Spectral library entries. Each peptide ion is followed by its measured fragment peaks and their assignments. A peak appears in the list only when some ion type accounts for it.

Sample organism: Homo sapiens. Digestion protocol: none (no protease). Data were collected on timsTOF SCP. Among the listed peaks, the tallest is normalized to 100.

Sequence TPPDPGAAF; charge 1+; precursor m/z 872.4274
367.162   9.9 internal-PDPG
411.190   20.3 b4
462.237   95.7 y5
490.229   8.3 b5-H2O
508.244   8.0 b5
509.233   12.2 internal-PDPGAA
535.254   12.2 internal-PPDPGA
565.271   10.2 b6
618.291   14.4 b7-H2O
636.306   44.6 b7
674.315   20.9 y7
689.321   16.0 b8-H2O
707.350   34.3 b8
771.367   100.0 y8
854.414   47.1 p-H2O
Match probability: 0.99